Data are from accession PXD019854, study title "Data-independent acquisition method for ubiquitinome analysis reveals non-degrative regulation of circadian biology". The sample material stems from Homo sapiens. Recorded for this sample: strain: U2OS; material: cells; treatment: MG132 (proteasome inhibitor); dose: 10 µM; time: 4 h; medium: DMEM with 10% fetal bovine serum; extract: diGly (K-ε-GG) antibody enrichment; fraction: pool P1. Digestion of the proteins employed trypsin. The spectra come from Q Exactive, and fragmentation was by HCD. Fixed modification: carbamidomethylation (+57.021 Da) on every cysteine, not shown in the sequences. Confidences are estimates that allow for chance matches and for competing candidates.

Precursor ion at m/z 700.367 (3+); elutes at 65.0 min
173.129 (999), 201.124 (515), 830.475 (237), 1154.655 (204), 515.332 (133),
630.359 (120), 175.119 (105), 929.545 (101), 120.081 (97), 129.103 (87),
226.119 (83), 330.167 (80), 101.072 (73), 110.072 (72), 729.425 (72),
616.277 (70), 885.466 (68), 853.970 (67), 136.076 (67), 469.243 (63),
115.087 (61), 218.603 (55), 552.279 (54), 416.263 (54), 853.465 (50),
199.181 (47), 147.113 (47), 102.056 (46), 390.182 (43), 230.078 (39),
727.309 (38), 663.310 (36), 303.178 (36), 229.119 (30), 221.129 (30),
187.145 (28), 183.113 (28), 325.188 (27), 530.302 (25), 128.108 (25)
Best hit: TVEPEK(gg)M(ox)PQVTVDVLQR
ID confidence: confident, 99%
Molecular formula: C89H151N25O31S
Theoretical neutral mass: 2098.0729 Da
Protein: Fanconi anemia group A protein (FANCA, O15360)
Neutral mass: 2098.079 Da
Ion assignments: [(173.129, "a2+"), (201.124, "b2+"), (830.475, "y7+"), (1154.655, "y10+"), (515.332, "y4+"), (630.359, "y5+"), (175.119, "y1+"), (929.545, "y8+"), (226.119, "internal PQ"), (330.167, "b3+"), (101.072, "imm. Q"), (729.425, "y6+"), (616.277, "internal PEK(gg)M(ox)"), (885.466, "y14++"), (853.970, "y14-CH4SO++ isotope"), (469.243, "internal PEK(gg)"), (416.263, "y3+"), (853.465, "y14-CH4SO++"), (102.056, "imm. E"), (390.182, "internal K(gg)M(ox)"), (303.178, "y2+"), (229.119, "internal VE"), (183.113, "b2-H2O+"), (325.188, "internal PQV")]